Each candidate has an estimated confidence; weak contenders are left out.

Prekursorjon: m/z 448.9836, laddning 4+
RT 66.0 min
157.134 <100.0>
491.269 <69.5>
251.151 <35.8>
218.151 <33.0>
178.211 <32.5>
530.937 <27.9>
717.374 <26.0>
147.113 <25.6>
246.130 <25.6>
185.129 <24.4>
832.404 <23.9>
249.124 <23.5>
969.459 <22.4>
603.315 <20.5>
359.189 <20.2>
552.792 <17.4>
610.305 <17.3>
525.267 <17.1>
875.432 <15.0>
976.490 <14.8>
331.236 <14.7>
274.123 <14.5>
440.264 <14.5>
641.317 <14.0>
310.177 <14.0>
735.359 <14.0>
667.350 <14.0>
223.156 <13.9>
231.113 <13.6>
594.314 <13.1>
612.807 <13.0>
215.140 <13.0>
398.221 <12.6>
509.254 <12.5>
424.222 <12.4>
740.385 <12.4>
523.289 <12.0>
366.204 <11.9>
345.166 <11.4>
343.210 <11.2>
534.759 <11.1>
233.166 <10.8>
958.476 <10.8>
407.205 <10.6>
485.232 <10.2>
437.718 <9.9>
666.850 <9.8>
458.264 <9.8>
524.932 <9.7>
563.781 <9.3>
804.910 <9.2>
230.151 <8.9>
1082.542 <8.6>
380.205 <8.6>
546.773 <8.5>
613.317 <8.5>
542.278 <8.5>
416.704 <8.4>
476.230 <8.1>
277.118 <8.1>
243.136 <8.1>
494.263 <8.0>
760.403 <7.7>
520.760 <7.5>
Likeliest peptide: ALEFLHLHN[Deamidated]GHVNYK, 99%
Precursor mass error: -0.2 ppm; Explained intensity: 37%; Bonds covered: 12 of 14; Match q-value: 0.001; Species: Macaca mulatta; Precursor neutral mass: 1791.905 Da
Identified fragments:
157.134 <100.0> a2
491.269 <69.5> n/a
251.151 <35.8> n/a
218.151 <33.0> n/a
178.211 <32.5> n/a
530.937 <27.9> n/a
717.374 <26.0> y6
147.113 <25.6> y1
246.130 <25.6> n/a
185.129 <24.4> b2
832.404 <23.9> y7
249.124 <23.5> n/a
969.459 <22.4> y8
603.315 <20.5> n/a
359.189 <20.2> y6^2
552.792 <17.4> n/a
610.305 <17.3> y10^2
525.267 <17.1> n/a
875.432 <15.0> n/a
976.490 <14.8> n/a
331.236 <14.7> n/a
274.123 <14.5> n/a
440.264 <14.5> n/a
641.317 <14.0> n/a
310.177 <14.0> y2
735.359 <14.0> n/a
667.350 <14.0> y11^2+i
223.156 <13.9> n/a
231.113 <13.6> n/a
594.314 <13.1> n/a
612.807 <13.0> n/a
215.140 <13.0> n/a
398.221 <12.6> int. FLH
509.254 <12.5> n/a
424.222 <12.4> y3
740.385 <12.4> y12^2
523.289 <12.0> y4
366.204 <11.9> n/a
345.166 <11.4> n/a
343.210 <11.2> n/a
534.759 <11.1> n/a
233.166 <10.8> n/a
958.476 <10.8> n/a
407.205 <10.6> y10^3
485.232 <10.2> y8^2
437.718 <9.9> n/a
666.850 <9.8> y11^2
458.264 <9.8> n/a
524.932 <9.7> n/a
563.781 <9.3> n/a
804.910 <9.2> y13^2
230.151 <8.9> n/a
1082.542 <8.6> y9
380.205 <8.6> n/a
546.773 <8.5> n/a
613.317 <8.5> n/a
542.278 <8.5> n/a
416.704 <8.4> y7^2
476.230 <8.1> n/a
277.118 <8.1> n/a
243.136 <8.1> n/a
494.263 <8.0> n/a
760.403 <7.7> n/a
520.760 <7.5> n/a

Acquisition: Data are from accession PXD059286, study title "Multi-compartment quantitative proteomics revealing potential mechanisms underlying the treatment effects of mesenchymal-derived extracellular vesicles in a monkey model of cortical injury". Sample: Macaca mulatta. Sample details: material: depleted plasma; health: cortical injury of primary motor cortex; time: 14 days after injury (before second infusion). Enzymatic digestion was performed using trypsin. Run on Orbitrap Fusion Lumos, fragmented with HCD.